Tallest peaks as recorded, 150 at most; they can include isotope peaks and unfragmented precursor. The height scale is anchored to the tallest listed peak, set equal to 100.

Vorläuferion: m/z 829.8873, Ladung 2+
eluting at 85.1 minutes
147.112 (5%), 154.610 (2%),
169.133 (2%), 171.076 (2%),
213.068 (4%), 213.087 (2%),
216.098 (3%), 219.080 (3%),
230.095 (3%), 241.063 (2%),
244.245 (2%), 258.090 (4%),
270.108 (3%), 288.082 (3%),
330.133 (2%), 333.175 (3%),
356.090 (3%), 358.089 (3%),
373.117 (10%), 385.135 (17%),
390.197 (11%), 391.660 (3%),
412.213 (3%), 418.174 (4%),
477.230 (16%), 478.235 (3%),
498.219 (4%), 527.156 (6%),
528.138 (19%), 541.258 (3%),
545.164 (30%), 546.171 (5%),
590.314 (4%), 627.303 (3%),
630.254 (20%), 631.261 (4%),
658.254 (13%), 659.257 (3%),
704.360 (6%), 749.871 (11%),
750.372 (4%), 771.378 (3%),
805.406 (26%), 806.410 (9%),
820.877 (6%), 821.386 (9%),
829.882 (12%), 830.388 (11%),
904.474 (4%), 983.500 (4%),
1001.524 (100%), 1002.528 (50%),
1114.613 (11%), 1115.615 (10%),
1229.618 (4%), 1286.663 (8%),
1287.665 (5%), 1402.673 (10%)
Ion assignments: 147.112: y1, 213.087: int(PD), 216.098: int(TN), 230.095: a2, 258.090: b2, 270.108: int(PDG), 288.082: int(DGD), 333.175: y3, 373.117: b3, 385.135: int(PDGD), 390.197: y4, 477.230: y5, 478.235: y5 iso1, 498.219: int(PDGDL), 527.156: b5-H2O, 545.164: b5, 546.171: b5 iso1, 590.314: y6, 630.254: a6, 631.261: a6 iso1, 658.254: b6, 659.257: b6 iso1, 704.360: y7, 749.871: y15++, 750.372: y15++ iso1, 805.406: y8, 806.410: y8 iso1, 820.877: precursor-H2O++, 821.386: precursor-NH3++, 829.882: precursor++, 830.388: precursor++ iso1, 904.474: y9, 983.500: y10-H2O, 1001.524: y10, 1002.528: y10 iso1, 1114.613: y11, 1115.615: y11 iso1, 1229.618: y12, 1286.663: y13, 1287.665: y13 iso1
Possible sequences:
- C(cam)PDGDLPVTNLSGGEK [confident]
PTMs: carbamidomethylation on C1
Formula: C68H111N19O27S
Theoretical neutral mass: 1657.7618 Da
Intensity explained: 86%
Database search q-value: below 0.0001
Source protein: Energy-dependent translational throttle protein EttA (ettA, A0A1Z3NA05)
Species: Bdellovibrio bacteriovorus
Observed mass: 1657.760 Da

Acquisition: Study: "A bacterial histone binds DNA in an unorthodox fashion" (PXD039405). Experimental condition: organism: Bdellovibrio bacteriovorus; material: cells; extract: whole cell extract; method: Q Exactive, HCD, 120 min gradient. The protease used was trypsin. The experiment used HCD for fragmentation.